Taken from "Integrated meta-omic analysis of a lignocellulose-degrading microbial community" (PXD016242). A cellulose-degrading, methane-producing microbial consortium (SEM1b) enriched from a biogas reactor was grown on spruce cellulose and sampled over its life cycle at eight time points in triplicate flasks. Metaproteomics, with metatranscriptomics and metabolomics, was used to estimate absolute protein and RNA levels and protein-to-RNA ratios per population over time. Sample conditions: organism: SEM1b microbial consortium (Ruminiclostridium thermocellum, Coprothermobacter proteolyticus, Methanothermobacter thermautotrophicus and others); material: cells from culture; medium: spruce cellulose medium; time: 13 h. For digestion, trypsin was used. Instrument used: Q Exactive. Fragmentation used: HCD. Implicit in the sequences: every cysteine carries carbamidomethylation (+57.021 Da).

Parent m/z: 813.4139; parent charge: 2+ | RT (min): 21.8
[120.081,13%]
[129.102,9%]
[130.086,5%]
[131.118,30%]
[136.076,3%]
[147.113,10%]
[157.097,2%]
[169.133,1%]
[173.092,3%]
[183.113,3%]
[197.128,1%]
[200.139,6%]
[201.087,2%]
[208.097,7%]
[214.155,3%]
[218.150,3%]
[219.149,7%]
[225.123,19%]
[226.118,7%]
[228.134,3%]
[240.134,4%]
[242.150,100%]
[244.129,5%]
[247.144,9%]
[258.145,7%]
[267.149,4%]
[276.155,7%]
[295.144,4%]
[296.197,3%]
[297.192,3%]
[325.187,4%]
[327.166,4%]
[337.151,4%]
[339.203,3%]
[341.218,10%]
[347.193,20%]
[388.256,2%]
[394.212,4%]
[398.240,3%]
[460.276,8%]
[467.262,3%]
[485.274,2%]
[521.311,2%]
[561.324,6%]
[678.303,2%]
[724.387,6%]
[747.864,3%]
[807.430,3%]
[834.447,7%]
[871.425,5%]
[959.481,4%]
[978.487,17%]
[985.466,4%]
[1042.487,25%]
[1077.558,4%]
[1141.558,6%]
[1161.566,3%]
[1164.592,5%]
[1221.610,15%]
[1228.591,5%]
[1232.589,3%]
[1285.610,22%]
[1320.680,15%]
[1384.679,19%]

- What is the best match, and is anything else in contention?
  LQVGSVGNM[Oxidation]YTIAEK
Confidence: very strong, 99%

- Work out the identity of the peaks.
  - y1-H2O, 129.102
- y1-NH3, 130.086
- immonium Y, 136.076
- y1, 147.113
- internal VG, 157.097
- internal AE-CO, 173.092
- internal QV-CO, 200.139
- internal AE, 201.087
- a2, 214.155
- b2-NH3, 225.123
- internal VGS-H2O, 226.118
- internal QV, 228.134
- b2, 242.150
- internal VGS, 244.129
- y2-H2O, 258.145
- y2, 276.155
- b3, 341.218
- y3, 347.193
- b4, 398.240
- y4, 460.276
- b5-H2O, 467.262
- b5, 485.274
- y5, 561.324
- y6, 724.387
- y14-H2O++, 747.864
- y7-CH4SO, 807.430
- y7, 871.425
- y9-CH4SO, 978.487
- y8, 985.466
- y9, 1042.487
- y10-CH4SO, 1077.558
- y10, 1141.558
- y11-CH4SO, 1164.592
- y12-CH4SO, 1221.610
- y11, 1228.591
- y12, 1285.610
- y13-CH4SO, 1320.680
- y13, 1384.679

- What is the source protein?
  UPF0033 domain-containing protein (COPRO5265_0211, B5Y733, Coprothermobacter proteolyticus), residues 186 to 200.

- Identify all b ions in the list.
  b2, b3, b4 and b5.

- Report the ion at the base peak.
  At m/z 242.150 the ion is b2, which denotes the first 2 residues (LQ), charge 1+.

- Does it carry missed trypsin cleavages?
  There are none.